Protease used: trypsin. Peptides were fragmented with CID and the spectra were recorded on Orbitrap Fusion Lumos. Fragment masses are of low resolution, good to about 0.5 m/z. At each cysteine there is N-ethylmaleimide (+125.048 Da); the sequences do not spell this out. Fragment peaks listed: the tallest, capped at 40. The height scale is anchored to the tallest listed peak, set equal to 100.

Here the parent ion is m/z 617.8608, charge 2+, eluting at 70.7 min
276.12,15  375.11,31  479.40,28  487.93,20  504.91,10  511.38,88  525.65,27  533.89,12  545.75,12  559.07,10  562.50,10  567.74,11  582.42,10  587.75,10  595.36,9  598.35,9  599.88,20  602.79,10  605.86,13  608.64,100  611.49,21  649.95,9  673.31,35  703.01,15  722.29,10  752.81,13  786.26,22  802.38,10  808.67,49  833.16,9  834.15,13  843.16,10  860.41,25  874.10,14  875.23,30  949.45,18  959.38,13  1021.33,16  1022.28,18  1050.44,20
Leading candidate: ALTYLNAIVTR (confidence 99%)
Mods: none; Chemical formula: C56H95N15O16; Theoretical neutral mass: 1233.7081 Da; Precursor mass error: -0.9 ppm; Share of listed intensity explained: 38%; Bonds covered: 7 of 10; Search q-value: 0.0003
Fragment matches:
276.12,15 [y2]  375.11,31 [y3]  479.40,28 [?]  487.93,20 [?]  504.91,10 [?]  511.38,88 [?]  525.65,27 [y9^2]  533.89,12 [?]  545.75,12 [?]  559.07,10 [?]  562.50,10 [?]  567.74,11 [?]  582.42,10 [y10^2]  587.75,10 [?]  595.36,9 [?]  598.35,9 [?]  599.88,20 [?]  602.79,10 [?]  605.86,13 [?]  608.64,100 [precursor-18^2]  611.49,21 [?]  649.95,9 [?]  673.31,35 [y6]  703.01,15 [?]  722.29,10 [?]  752.81,13 [?]  786.26,22 [y7]  802.38,10 [?]  808.67,49 [?]  833.16,9 [?]  834.15,13 [?]  843.16,10 [?]  860.41,25 [b8]  874.10,14 [?]  875.23,30 [?]  949.45,18 [y8]  959.38,13 [b9]  1021.33,16 [?]  1022.28,18 [?]  1050.44,20 [y9]